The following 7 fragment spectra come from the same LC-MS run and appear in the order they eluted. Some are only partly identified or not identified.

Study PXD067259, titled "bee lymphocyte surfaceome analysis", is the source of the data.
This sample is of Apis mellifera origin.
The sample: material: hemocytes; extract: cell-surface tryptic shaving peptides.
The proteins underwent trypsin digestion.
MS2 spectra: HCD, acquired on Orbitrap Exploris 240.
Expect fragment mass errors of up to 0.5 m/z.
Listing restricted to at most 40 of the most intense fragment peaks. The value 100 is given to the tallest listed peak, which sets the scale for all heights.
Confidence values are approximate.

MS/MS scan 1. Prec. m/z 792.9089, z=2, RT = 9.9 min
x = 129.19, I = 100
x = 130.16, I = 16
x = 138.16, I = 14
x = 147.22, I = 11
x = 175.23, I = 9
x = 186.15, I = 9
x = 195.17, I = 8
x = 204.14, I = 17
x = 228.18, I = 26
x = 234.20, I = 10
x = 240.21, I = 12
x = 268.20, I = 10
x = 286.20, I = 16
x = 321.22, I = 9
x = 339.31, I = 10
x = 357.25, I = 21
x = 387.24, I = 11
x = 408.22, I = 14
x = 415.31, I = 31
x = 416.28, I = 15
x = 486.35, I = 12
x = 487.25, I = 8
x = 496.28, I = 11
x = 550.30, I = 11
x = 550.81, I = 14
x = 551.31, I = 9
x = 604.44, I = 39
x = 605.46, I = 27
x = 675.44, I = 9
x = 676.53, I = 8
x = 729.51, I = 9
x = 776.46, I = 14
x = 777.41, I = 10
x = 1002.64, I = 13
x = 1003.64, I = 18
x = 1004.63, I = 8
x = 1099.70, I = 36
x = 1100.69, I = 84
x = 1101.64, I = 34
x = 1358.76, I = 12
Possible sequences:
1. VKEEPPETAPVSSSK, 0.99
Mods: none
Mass error: -0.6 ppm
Assignments:
x = 129.19, I = 100, assignment = y1-H2O
x = 130.16, I = 16, assignment = none
x = 138.16, I = 14, assignment = none
x = 147.22, I = 11, assignment = y1
x = 175.23, I = 9, assignment = none
x = 186.15, I = 9, assignment = none
x = 195.17, I = 8, assignment = none
x = 204.14, I = 17, assignment = none
x = 228.18, I = 26, assignment = b2
x = 234.20, I = 10, assignment = y2
x = 240.21, I = 12, assignment = none
x = 268.20, I = 10, assignment = none
x = 286.20, I = 16, assignment = none
x = 321.22, I = 9, assignment = y3
x = 339.31, I = 10, assignment = b3-H2O
x = 357.25, I = 21, assignment = b3
x = 387.24, I = 11, assignment = none
x = 408.22, I = 14, assignment = y4
x = 415.31, I = 31, assignment = none
x = 416.28, I = 15, assignment = none
x = 486.35, I = 12, assignment = b4
x = 487.25, I = 8, assignment = none
x = 496.28, I = 11, assignment = none
x = 550.30, I = 11, assignment = y11²⁺
x = 550.81, I = 14, assignment = none
x = 551.31, I = 9, assignment = none
x = 604.44, I = 39, assignment = y6
x = 605.46, I = 27, assignment = none
x = 675.44, I = 9, assignment = y7
x = 676.53, I = 8, assignment = none
x = 729.51, I = 9, assignment = none
x = 776.46, I = 14, assignment = y8
x = 777.41, I = 10, assignment = none
x = 1002.64, I = 13, assignment = y10
x = 1003.64, I = 18, assignment = none
x = 1004.63, I = 8, assignment = none
x = 1099.70, I = 36, assignment = y11
x = 1100.69, I = 84, assignment = none
x = 1101.64, I = 34, assignment = none
x = 1358.76, I = 12, assignment = none

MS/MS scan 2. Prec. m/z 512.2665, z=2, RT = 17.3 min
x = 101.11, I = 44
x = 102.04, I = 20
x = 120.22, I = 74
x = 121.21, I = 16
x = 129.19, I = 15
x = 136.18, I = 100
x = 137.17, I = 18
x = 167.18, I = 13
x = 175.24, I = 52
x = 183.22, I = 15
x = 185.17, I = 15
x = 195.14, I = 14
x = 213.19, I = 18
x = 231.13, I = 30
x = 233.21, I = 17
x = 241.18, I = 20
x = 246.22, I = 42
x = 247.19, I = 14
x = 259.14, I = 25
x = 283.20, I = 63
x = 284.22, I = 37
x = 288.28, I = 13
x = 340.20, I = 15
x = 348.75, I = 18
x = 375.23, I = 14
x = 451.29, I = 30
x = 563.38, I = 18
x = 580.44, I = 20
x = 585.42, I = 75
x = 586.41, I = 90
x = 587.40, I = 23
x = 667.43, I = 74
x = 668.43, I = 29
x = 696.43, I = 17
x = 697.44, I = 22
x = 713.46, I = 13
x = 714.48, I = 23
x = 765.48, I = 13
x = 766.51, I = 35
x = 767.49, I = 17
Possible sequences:
1. FYQPIEAR, 0.98
Mods: none
Mass error: -0.1 ppm
Assignments:
x = 101.11, I = 44, assignment = none
x = 102.04, I = 20, assignment = none
x = 120.22, I = 74, assignment = none
x = 121.21, I = 16, assignment = none
x = 129.19, I = 15, assignment = none
x = 136.18, I = 100, assignment = Imm-Y
x = 137.17, I = 18, assignment = none
x = 167.18, I = 13, assignment = none
x = 175.24, I = 52, assignment = y1
x = 183.22, I = 15, assignment = none
x = 185.17, I = 15, assignment = none
x = 195.14, I = 14, assignment = none
x = 213.19, I = 18, assignment = none
x = 231.13, I = 30, assignment = none
x = 233.21, I = 17, assignment = none
x = 241.18, I = 20, assignment = none
x = 246.22, I = 42, assignment = y2
x = 247.19, I = 14, assignment = none
x = 259.14, I = 25, assignment = none
x = 283.20, I = 63, assignment = a2
x = 284.22, I = 37, assignment = none
x = 288.28, I = 13, assignment = none
x = 340.20, I = 15, assignment = none
x = 348.75, I = 18, assignment = none
x = 375.23, I = 14, assignment = y3
x = 451.29, I = 30, assignment = none
x = 563.38, I = 18, assignment = none
x = 580.44, I = 20, assignment = none
x = 585.42, I = 75, assignment = y5
x = 586.41, I = 90, assignment = none
x = 587.40, I = 23, assignment = none
x = 667.43, I = 74, assignment = none
x = 668.43, I = 29, assignment = none
x = 696.43, I = 17, assignment = y6-NH3
x = 697.44, I = 22, assignment = none
x = 713.46, I = 13, assignment = y6
x = 714.48, I = 23, assignment = none
x = 765.48, I = 13, assignment = none
x = 766.51, I = 35, assignment = none
x = 767.49, I = 17, assignment = none

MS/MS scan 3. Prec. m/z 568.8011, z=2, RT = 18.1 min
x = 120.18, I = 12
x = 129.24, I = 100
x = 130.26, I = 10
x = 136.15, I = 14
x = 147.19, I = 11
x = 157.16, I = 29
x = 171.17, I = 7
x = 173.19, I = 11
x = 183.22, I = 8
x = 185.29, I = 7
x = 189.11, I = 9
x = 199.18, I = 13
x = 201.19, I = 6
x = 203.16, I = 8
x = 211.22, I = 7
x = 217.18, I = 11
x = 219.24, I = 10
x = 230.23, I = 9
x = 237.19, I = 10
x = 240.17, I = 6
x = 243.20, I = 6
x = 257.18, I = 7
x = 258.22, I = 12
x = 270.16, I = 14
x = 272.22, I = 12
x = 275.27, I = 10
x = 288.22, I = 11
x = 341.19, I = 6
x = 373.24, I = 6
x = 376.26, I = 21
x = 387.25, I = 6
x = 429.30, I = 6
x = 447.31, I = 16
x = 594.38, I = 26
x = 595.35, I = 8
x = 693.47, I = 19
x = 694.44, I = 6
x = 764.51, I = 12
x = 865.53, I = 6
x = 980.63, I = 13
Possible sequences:
1. GVDTAVFATQK, 0.99
Mods: none
Mass error: +0.3 ppm
Assignments:
x = 120.18, I = 12, assignment = Imm-F
x = 129.24, I = 100, assignment = a2
x = 130.26, I = 10, assignment = none
x = 136.15, I = 14, assignment = none
x = 147.19, I = 11, assignment = y1
x = 157.16, I = 29, assignment = b2
x = 171.17, I = 7, assignment = none
x = 173.19, I = 11, assignment = none
x = 183.22, I = 8, assignment = none
x = 185.29, I = 7, assignment = none
x = 189.11, I = 9, assignment = none
x = 199.18, I = 13, assignment = none
x = 201.19, I = 6, assignment = none
x = 203.16, I = 8, assignment = none
x = 211.22, I = 7, assignment = none
x = 217.18, I = 11, assignment = none
x = 219.24, I = 10, assignment = none
x = 230.23, I = 9, assignment = none
x = 237.19, I = 10, assignment = none
x = 240.17, I = 6, assignment = none
x = 243.20, I = 6, assignment = none
x = 257.18, I = 7, assignment = y2-H2O
x = 258.22, I = 12, assignment = y2-NH3
x = 270.16, I = 14, assignment = none
x = 272.22, I = 12, assignment = b3
x = 275.27, I = 10, assignment = y2
x = 288.22, I = 11, assignment = none
x = 341.19, I = 6, assignment = none
x = 373.24, I = 6, assignment = b4
x = 376.26, I = 21, assignment = y3
x = 387.25, I = 6, assignment = none
x = 429.30, I = 6, assignment = y4-H2O
x = 447.31, I = 16, assignment = y4
x = 594.38, I = 26, assignment = y5
x = 595.35, I = 8, assignment = y5 13C
x = 693.47, I = 19, assignment = y6
x = 694.44, I = 6, assignment = y6 13C
x = 764.51, I = 12, assignment = y7
x = 865.53, I = 6, assignment = y8
x = 980.63, I = 13, assignment = y9

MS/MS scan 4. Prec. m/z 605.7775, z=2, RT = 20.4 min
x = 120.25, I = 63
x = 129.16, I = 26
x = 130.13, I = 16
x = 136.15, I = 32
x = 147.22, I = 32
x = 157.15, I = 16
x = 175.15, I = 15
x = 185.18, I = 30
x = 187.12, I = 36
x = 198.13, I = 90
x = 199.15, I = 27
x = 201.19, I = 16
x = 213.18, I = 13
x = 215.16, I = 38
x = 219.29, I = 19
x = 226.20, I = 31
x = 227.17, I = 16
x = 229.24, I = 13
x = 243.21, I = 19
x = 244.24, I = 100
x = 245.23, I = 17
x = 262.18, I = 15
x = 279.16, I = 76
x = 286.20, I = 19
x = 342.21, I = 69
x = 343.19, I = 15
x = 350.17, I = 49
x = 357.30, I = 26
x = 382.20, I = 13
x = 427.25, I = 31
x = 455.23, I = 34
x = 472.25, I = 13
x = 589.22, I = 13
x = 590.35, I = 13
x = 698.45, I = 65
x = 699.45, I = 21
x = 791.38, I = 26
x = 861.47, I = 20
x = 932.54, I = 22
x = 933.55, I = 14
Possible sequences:
1. MM[+15.9949]AYPEDLPK, 0.80
2. M[+15.9949]MAYPEDLPK, 0.15
Too few site-determining ions to place the modification firmly.
Assignments (best match):
x = 120.25, I = 63, assignment = none
x = 129.16, I = 26, assignment = y1-H2O
x = 130.13, I = 16, assignment = none
x = 136.15, I = 32, assignment = Imm-Y
x = 147.22, I = 32, assignment = y1
x = 157.15, I = 16, assignment = none
x = 175.15, I = 15, assignment = none
x = 185.18, I = 30, assignment = none
x = 187.12, I = 36, assignment = none
x = 198.13, I = 90, assignment = none
x = 199.15, I = 27, assignment = none
x = 201.19, I = 16, assignment = none
x = 213.18, I = 13, assignment = none
x = 215.16, I = 38, assignment = none
x = 219.29, I = 19, assignment = none
x = 226.20, I = 31, assignment = y2-H2O
x = 227.17, I = 16, assignment = none
x = 229.24, I = 13, assignment = none
x = 243.21, I = 19, assignment = none
x = 244.24, I = 100, assignment = y2
x = 245.23, I = 17, assignment = none
x = 262.18, I = 15, assignment = none
x = 279.16, I = 76, assignment = b2
x = 286.20, I = 19, assignment = none
x = 342.21, I = 69, assignment = none
x = 343.19, I = 15, assignment = none
x = 350.17, I = 49, assignment = b3
x = 357.30, I = 26, assignment = y3
x = 382.20, I = 13, assignment = none
x = 427.25, I = 31, assignment = none
x = 455.23, I = 34, assignment = none
x = 472.25, I = 13, assignment = y4
x = 589.22, I = 13, assignment = none
x = 590.35, I = 13, assignment = none
x = 698.45, I = 65, assignment = y6
x = 699.45, I = 21, assignment = y6 13C
x = 791.38, I = 26, assignment = none
x = 861.47, I = 20, assignment = y7
x = 932.54, I = 22, assignment = y8
x = 933.55, I = 14, assignment = y8 13C

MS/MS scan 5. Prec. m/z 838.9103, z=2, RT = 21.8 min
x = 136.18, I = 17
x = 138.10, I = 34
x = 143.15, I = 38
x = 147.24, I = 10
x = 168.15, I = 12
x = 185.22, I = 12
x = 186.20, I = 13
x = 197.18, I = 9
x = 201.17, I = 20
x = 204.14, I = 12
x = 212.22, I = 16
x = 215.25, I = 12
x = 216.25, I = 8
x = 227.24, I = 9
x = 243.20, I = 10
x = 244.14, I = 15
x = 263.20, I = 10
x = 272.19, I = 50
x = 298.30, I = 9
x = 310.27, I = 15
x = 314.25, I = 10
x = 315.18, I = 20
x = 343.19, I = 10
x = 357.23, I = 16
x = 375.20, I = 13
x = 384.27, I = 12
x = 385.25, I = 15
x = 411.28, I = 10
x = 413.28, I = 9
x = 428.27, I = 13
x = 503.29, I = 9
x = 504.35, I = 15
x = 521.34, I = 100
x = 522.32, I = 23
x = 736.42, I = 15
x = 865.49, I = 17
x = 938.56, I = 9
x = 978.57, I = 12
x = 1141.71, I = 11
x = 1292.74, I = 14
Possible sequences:
1. AAEIANEIESQPNYK, 0.99
Mods: none
Mass error: +0.4 ppm
Assignments:
x = 136.18, I = 17, assignment = Imm-Y
x = 138.10, I = 34, assignment = none
x = 143.15, I = 38, assignment = b2
x = 147.24, I = 10, assignment = y1
x = 168.15, I = 12, assignment = none
x = 185.22, I = 12, assignment = none
x = 186.20, I = 13, assignment = none
x = 197.18, I = 9, assignment = none
x = 201.17, I = 20, assignment = none
x = 204.14, I = 12, assignment = none
x = 212.22, I = 16, assignment = none
x = 215.25, I = 12, assignment = none
x = 216.25, I = 8, assignment = none
x = 227.24, I = 9, assignment = none
x = 243.20, I = 10, assignment = none
x = 244.14, I = 15, assignment = a3
x = 263.20, I = 10, assignment = none
x = 272.19, I = 50, assignment = b3
x = 298.30, I = 9, assignment = none
x = 310.27, I = 15, assignment = y2
x = 314.25, I = 10, assignment = none
x = 315.18, I = 20, assignment = none
x = 343.19, I = 10, assignment = none
x = 357.23, I = 16, assignment = a4
x = 375.20, I = 13, assignment = none
x = 384.27, I = 12, assignment = none
x = 385.25, I = 15, assignment = b4
x = 411.28, I = 10, assignment = none
x = 413.28, I = 9, assignment = none
x = 428.27, I = 13, assignment = a5
x = 503.29, I = 9, assignment = y4-H2O
x = 504.35, I = 15, assignment = y4-NH3
x = 521.34, I = 100, assignment = y4
x = 522.32, I = 23, assignment = y4 13C
x = 736.42, I = 15, assignment = y6
x = 865.49, I = 17, assignment = y7
x = 938.56, I = 9, assignment = none
x = 978.57, I = 12, assignment = y8
x = 1141.71, I = 11, assignment = none
x = 1292.74, I = 14, assignment = y11

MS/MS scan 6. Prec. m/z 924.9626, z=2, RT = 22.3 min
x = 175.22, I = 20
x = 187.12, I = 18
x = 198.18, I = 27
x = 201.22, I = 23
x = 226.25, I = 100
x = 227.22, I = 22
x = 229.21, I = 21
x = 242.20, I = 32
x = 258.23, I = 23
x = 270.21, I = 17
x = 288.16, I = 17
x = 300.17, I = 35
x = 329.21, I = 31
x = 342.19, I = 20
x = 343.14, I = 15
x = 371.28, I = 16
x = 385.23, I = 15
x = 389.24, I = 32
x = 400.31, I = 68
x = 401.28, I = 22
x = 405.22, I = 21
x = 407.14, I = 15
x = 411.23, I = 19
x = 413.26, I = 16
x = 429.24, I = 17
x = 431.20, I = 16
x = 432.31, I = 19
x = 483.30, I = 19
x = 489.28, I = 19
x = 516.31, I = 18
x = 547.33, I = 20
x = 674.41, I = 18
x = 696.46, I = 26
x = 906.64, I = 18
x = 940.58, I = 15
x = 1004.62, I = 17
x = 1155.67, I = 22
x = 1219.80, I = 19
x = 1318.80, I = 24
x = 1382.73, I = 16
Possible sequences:
1. LQPQYSQSELQM[+15.9949]PGVK, 0.90
Mods: oxidation on M12
Mass error: +1.0 ppm
Assignments:
x = 175.22, I = 20, assignment = none
x = 187.12, I = 18, assignment = none
x = 198.18, I = 27, assignment = none
x = 201.22, I = 23, assignment = none
x = 226.25, I = 100, assignment = none
x = 227.22, I = 22, assignment = none
x = 229.21, I = 21, assignment = y2-NH3
x = 242.20, I = 32, assignment = b2
x = 258.23, I = 23, assignment = none
x = 270.21, I = 17, assignment = none
x = 288.16, I = 17, assignment = none
x = 300.17, I = 35, assignment = none
x = 329.21, I = 31, assignment = none
x = 342.19, I = 20, assignment = none
x = 343.14, I = 15, assignment = none
x = 371.28, I = 16, assignment = none
x = 385.23, I = 15, assignment = none
x = 389.24, I = 32, assignment = none
x = 400.31, I = 68, assignment = y4
x = 401.28, I = 22, assignment = y4 13C
x = 405.22, I = 21, assignment = none
x = 407.14, I = 15, assignment = none
x = 411.23, I = 19, assignment = none
x = 413.26, I = 16, assignment = none
x = 429.24, I = 17, assignment = none
x = 431.20, I = 16, assignment = none
x = 432.31, I = 19, assignment = none
x = 483.30, I = 19, assignment = none
x = 489.28, I = 19, assignment = none
x = 516.31, I = 18, assignment = none
x = 547.33, I = 20, assignment = y5
x = 674.41, I = 18, assignment = none
x = 696.46, I = 26, assignment = none
x = 906.64, I = 18, assignment = none
x = 940.58, I = 15, assignment = none
x = 1004.62, I = 17, assignment = y9
x = 1155.67, I = 22, assignment = none
x = 1219.80, I = 19, assignment = y11
x = 1318.80, I = 24, assignment = none
x = 1382.73, I = 16, assignment = y12

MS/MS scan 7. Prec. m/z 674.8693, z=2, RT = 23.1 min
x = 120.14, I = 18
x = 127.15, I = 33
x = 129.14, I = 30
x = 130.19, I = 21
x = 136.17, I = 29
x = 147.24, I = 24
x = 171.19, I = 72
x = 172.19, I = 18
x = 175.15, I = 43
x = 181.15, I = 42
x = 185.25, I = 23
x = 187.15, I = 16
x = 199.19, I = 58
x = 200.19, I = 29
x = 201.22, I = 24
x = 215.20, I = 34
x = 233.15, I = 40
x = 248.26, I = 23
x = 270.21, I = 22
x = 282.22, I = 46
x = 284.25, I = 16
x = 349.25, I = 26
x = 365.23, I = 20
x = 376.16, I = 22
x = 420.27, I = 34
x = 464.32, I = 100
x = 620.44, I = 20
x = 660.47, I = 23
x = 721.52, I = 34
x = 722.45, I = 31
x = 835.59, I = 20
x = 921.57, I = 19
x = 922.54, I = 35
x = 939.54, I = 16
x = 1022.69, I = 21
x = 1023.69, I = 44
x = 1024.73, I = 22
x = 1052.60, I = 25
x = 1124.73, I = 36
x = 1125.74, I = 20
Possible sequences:
1. GAPTTSLTSIATTK, 0.99
Mods: none
Mass error: -0.4 ppm
Assignments:
x = 120.14, I = 18, assignment = none
x = 127.15, I = 33, assignment = none
x = 129.14, I = 30, assignment = b2
x = 130.19, I = 21, assignment = none
x = 136.17, I = 29, assignment = none
x = 147.24, I = 24, assignment = y1
x = 171.19, I = 72, assignment = none
x = 172.19, I = 18, assignment = none
x = 175.15, I = 43, assignment = none
x = 181.15, I = 42, assignment = none
x = 185.25, I = 23, assignment = none
x = 187.15, I = 16, assignment = none
x = 199.19, I = 58, assignment = none
x = 200.19, I = 29, assignment = none
x = 201.22, I = 24, assignment = none
x = 215.20, I = 34, assignment = none
x = 233.15, I = 40, assignment = none
x = 248.26, I = 23, assignment = y2
x = 270.21, I = 22, assignment = none
x = 282.22, I = 46, assignment = none
x = 284.25, I = 16, assignment = none
x = 349.25, I = 26, assignment = y3
x = 365.23, I = 20, assignment = none
x = 376.16, I = 22, assignment = none
x = 420.27, I = 34, assignment = y4
x = 464.32, I = 100, assignment = none
x = 620.44, I = 20, assignment = y6
x = 660.47, I = 23, assignment = none
x = 721.52, I = 34, assignment = y7
x = 722.45, I = 31, assignment = none
x = 835.59, I = 20, assignment = none
x = 921.57, I = 19, assignment = y9
x = 922.54, I = 35, assignment = none
x = 939.54, I = 16, assignment = none
x = 1022.69, I = 21, assignment = y10
x = 1023.69, I = 44, assignment = none
x = 1024.73, I = 22, assignment = none
x = 1052.60, I = 25, assignment = none
x = 1124.73, I = 36, assignment = none
x = 1125.74, I = 20, assignment = none